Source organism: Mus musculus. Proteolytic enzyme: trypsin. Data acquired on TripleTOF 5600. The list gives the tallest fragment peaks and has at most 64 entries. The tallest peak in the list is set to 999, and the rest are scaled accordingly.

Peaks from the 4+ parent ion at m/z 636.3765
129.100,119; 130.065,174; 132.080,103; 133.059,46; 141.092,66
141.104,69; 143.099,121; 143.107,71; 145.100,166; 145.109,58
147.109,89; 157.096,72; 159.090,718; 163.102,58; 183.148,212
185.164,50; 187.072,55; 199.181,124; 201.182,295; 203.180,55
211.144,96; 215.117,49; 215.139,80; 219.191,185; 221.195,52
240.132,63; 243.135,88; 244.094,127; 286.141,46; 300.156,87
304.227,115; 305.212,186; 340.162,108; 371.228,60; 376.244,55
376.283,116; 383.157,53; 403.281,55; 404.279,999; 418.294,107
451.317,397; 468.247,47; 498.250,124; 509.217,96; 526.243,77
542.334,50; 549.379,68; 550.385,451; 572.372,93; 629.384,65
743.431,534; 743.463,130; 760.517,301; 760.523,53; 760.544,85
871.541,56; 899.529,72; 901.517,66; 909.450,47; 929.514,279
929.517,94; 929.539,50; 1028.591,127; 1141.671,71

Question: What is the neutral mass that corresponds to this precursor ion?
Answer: Take the m/z, subtract 1.00728, multiply what remains by 4, and you get 2541.477 Da.

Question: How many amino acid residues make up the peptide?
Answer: A total of 18 residues.

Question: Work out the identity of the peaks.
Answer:
internal GV-CO 129.100
internal GV 157.096
imm W 159.090
internal PI-CO 183.148
internal EG 187.072
internal PI 211.144
internal IE-CO 215.139
internal IE 243.135
internal DQ 244.094
internal EGV 286.141
internal IEG 300.156
intact tag 305.212
internal PAGN 340.162
a_1 376.283
b_1 404.279
y_1 451.317
internal PAGNW 526.243
y_2 550.385
b_3 572.372
b_4 629.384
b_5 743.431
y_4 760.523
y_5-NH3 871.541
a_6 901.517
b_6 929.514
b_7 1028.591
b_8 1141.671

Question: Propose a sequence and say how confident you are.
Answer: [iTRAQ8plex]-VPAGNWVLIEGVDQPIVK[iTRAQ8plex]
Reliability: 99%

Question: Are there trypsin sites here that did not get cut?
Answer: There are none.